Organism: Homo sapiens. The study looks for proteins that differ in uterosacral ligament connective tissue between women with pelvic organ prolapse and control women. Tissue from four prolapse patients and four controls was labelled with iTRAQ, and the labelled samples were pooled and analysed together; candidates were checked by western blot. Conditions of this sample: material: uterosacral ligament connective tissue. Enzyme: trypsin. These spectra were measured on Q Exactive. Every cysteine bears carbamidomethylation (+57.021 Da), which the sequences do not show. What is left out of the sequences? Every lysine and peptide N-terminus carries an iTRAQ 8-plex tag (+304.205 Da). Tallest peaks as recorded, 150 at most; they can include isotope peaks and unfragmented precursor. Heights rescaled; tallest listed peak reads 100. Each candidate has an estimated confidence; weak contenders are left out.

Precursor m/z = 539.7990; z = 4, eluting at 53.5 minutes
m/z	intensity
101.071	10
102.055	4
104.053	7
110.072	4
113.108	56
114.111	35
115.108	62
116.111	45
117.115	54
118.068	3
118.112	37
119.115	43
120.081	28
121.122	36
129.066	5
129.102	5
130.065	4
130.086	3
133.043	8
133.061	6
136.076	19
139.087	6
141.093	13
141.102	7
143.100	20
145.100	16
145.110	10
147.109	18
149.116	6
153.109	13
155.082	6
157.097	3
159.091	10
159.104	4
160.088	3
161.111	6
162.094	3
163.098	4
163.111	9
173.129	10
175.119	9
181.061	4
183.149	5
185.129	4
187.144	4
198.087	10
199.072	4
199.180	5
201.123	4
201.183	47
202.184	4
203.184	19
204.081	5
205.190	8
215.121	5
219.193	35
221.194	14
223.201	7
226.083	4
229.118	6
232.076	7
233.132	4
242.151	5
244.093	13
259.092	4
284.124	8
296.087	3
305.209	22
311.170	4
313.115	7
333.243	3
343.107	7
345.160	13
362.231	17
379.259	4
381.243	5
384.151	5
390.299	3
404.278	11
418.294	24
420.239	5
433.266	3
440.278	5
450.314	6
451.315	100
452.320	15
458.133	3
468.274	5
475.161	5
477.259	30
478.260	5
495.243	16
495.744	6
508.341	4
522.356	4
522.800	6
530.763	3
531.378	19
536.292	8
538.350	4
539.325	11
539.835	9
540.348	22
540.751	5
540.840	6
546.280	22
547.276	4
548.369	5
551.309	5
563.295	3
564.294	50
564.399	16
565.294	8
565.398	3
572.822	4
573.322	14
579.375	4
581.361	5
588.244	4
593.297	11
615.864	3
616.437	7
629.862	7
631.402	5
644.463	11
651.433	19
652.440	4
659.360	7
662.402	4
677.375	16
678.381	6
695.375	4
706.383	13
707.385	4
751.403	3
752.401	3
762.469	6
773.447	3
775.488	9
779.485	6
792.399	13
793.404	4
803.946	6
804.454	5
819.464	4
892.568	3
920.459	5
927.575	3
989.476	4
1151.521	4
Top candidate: GDSIDQCALIQSIK, 0.99
Modifications: only the fixed ones | Chemical formula: C78[13C]14H158N24[15N]2O30S | Precursor error: -4.6 ppm | Explained intensity: 48% | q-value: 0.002 | From protein: Collagen alpha-3(VI) chain (COL6A3, P12111) | Taxon: Homo sapiens | Precursor neutral mass: 2155.167 Da | Residues whose order the peaks leave open: C7-A8
Fragment assignments: imm Q (101.071) | tag reporter (113.108) | tag reporter (114.111) | tag reporter (115.108) | tag reporter (116.111) | tag reporter (117.115) | tag reporter (118.112) | tag reporter (119.115) | tag reporter (121.122) | imm C(cam) (133.043) | tag ion (305.209) | int(CAL) (345.160) | b1 (362.231) | y4-H2O++ (381.243) | y1 (451.315) | y1 iso1 (452.320) | int(DQCA) (475.161) | b2 (477.259) | b2 iso1 (478.260) | a3 (536.292) | b3-H2O (546.280) | b3 (564.294) | y2 (564.399) | b3 iso1 (565.294) | y2 iso1 (565.398) | y3 (651.433) | y3 iso1 (652.440) | b4-H2O (659.360) | b4 (677.375) | b4 iso1 (678.381) | y4-NH3 (762.469) | y4 (779.485) | b5 (792.399) | b5 iso1 (793.404) | y5 (892.568) | b6 (920.459) | b8 (1151.521)